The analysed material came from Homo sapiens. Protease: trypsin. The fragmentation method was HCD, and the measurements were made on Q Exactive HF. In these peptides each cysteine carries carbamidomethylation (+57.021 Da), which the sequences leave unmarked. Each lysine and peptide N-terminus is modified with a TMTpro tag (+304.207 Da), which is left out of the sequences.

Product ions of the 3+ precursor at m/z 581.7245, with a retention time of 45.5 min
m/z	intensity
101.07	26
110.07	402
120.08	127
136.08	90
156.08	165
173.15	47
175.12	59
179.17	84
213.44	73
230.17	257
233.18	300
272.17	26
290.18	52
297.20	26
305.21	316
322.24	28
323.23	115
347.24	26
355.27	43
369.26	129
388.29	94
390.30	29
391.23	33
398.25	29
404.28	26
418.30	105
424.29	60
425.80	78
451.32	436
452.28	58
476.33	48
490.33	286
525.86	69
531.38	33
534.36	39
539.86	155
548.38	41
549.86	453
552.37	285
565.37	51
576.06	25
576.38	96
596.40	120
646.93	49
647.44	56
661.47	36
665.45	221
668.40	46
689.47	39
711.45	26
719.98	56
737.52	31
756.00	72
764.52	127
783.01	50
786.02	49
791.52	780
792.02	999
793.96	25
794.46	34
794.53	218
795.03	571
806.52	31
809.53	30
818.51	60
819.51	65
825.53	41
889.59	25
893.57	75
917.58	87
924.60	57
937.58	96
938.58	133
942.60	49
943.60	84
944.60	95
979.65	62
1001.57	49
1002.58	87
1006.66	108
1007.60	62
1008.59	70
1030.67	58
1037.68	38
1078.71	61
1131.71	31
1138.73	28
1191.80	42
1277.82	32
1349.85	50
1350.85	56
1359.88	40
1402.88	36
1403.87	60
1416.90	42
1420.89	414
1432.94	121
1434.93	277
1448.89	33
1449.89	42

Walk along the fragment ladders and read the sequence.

The uncharged mass of the precursor at m/z 581.7245 (3+) is 1742.152 Da.

Reading from the C-terminal end, the y series starts at water plus a proton (19.018):
y1 451.32: +432.30 = K(+304.21)
y2 552.37: +101.05 = T
y3 665.45: +113.08 = L/I
y4 764.52: +99.07 = V
y5 893.57: +129.05 = E
y6 1006.66: +113.09 = L/I
Beyond the last y ion, up to the whole peptide (MH+): 736.50 = K(+304.21) with the terminal +304.21

b ladder, starting at 1.007 for a proton, read from the N-terminus:
b1 737.52: +736.51 = K(+304.21) with the terminal +304.21
b3 979.65: +242.13 = a gap (could be E + L/I, in either order)
b4 1078.71: +99.06 = V
b5 1191.80: +113.09 = L/I
Final b -> MH+ less water: 533.35 = a gap (could be K(+304.21) + T, in either order)

The peptide in the match is KLEVLTK, at 1742.149 Da by calculation. Telling L from I takes more than these masses.

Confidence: 99%
Annotated peaks: [(451.32, "y1"), (552.37, "y2"), (665.45, "y3"), (764.52, "y4"), (893.57, "y5"), (1006.66, "y6"), (737.52, "b1"), (369.26, "b1++"), (425.80, "b2++"), (979.65, "b3"), (490.33, "b3++"), (1078.71, "b4"), (539.86, "b4++"), (1191.80, "b5"), (596.40, "b5++"), (646.93, "b6++"), (534.36, "y2-H2O"), (647.44, "y3-H2O"), (305.21, "intact tag")]